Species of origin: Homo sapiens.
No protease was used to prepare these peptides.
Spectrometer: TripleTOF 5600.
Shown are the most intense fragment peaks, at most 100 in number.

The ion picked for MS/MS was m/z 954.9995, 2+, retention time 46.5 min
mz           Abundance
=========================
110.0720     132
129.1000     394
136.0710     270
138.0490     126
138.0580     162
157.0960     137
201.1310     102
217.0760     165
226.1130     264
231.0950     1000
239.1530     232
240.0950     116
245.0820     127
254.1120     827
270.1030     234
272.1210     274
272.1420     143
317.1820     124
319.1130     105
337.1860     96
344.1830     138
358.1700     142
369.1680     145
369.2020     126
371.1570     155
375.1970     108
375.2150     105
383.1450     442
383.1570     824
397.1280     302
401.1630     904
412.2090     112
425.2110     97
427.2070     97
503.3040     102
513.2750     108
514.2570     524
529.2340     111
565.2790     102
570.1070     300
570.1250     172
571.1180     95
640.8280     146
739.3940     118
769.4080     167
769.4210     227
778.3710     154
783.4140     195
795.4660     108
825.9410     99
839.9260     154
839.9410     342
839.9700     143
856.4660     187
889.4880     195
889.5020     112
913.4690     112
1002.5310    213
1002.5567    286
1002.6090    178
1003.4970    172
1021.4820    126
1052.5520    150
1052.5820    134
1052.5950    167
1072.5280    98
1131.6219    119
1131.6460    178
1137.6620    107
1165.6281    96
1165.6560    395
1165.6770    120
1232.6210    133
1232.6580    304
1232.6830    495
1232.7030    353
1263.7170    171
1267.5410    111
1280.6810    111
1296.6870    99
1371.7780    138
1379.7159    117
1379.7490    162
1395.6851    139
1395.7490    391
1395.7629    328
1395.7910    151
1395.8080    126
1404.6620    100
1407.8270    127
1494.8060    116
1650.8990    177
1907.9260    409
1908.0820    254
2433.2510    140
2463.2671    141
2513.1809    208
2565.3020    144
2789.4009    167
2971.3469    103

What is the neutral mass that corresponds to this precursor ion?
Neutral mass: 1907.984 Da; formula: (m/z − 1.00728) × 2.

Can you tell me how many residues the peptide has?
Length: 16 residues.

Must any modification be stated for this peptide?
Yes, as follows: acetylation on the N-terminus.

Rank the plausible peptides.
1. (+42.01)-AASELYTKFARVWIPD 0.99

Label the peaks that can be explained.
mz,ion
157.0960,a2
231.0950,y2
254.1120,b3-H2O
272.1210,b3
344.1830,y3
375.2150,int FAR
383.1570,b4-H2O
401.1630,b4
503.3040,int KFAR
514.2570,b5
640.8280,b11 2+
778.3710,b7
783.4140,b13 2+
839.9410,b14 2+
856.4660,y7
889.4880,y15-H2O 2+
1003.4970,y8
1131.6219,y9
1232.6830,y10
1280.6810,b11
1379.7159,b12
1395.7490,y11

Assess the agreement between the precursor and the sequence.
Taking 954.9964 as the calculated m/z, the error equals +3.3 ppm.